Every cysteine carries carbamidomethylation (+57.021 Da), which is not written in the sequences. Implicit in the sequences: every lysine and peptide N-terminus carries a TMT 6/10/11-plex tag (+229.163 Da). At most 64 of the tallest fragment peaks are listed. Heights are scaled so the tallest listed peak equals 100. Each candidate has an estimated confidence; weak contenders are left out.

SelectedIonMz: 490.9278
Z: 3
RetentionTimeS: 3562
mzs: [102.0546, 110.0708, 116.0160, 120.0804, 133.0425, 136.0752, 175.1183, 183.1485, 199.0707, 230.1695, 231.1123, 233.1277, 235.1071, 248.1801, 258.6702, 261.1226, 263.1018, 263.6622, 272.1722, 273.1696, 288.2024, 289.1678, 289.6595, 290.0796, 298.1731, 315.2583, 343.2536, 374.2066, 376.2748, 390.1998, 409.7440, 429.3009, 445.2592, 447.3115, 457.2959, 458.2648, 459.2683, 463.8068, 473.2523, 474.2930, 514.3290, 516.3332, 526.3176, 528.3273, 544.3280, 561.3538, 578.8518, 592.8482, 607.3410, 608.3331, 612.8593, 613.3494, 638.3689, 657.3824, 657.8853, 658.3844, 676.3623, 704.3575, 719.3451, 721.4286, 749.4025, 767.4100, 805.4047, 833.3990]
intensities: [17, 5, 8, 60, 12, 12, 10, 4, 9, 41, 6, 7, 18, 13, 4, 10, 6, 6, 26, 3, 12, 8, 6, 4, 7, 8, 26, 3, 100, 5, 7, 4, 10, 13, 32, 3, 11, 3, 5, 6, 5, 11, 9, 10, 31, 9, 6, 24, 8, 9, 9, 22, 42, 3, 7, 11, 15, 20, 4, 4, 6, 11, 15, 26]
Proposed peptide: INSCEFDK
P(correct): 99%
PTMs: only the fixed ones
Chemical formula: C58[13C]8H105N13[15N]2O20S
Mass error: +1.7 ppm
Share of listed intensity explained: 59%
Cleavages seen: 6 of 7
From protein: Serotransferrin (TF, A0ABI7XZV6)
Residues: 497-504
Taxon: Felis catus
Measured neutral mass: 1469.762 Da
Order not shown by the fragments: F6-D7
Fragment annotation:
102.0546	immonium E
120.0804	immonium F
133.0425	immonium C(cam)
230.1695	whole tag
235.1071	int. FD-CO
263.1018	int. FD
290.0796	int. CE
315.2583	a1
343.2536	b1
376.2748	y1
429.3009	a2
457.2959	b2
516.3332	a3
526.3176	b3-H2O
544.3280	b3
638.3689	y3
676.3623	a4
704.3575	b4
749.4025	y4-H2O
767.4100	y4
805.4047	a5
833.3990	b5

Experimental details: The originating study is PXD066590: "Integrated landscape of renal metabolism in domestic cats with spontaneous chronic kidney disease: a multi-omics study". The biological source of the sample is Felis catus. Sample conditions: material: kidney cortex. The protein sample was treated with trypsin for digestion. Instrument used: Orbitrap Fusion Lumos.